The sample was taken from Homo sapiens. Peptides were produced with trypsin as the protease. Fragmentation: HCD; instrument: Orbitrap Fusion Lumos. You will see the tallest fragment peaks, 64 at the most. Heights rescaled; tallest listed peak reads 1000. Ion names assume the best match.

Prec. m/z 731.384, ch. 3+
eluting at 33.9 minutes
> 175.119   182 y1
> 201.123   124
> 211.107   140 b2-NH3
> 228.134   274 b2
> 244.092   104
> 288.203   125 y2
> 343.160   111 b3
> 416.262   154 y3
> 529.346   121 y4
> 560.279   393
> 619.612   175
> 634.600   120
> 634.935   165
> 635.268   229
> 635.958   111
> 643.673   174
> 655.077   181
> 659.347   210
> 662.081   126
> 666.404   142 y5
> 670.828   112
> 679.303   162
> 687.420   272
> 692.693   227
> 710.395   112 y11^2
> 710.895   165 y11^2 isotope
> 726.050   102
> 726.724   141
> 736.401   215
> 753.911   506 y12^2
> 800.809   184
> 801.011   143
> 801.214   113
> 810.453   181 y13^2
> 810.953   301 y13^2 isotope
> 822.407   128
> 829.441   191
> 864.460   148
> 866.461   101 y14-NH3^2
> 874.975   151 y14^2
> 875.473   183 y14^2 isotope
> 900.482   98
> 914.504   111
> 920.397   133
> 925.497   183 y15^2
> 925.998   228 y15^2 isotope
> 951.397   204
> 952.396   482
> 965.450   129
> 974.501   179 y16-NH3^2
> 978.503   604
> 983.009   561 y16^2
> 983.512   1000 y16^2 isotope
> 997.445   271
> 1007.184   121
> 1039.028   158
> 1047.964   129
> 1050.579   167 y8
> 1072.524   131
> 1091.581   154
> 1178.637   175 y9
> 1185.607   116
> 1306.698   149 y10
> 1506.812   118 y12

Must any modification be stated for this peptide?
No, none to report.

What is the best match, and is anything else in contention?
VQDTEISLQQQQQHLQLR (99%)

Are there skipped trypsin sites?
No missed cleavages.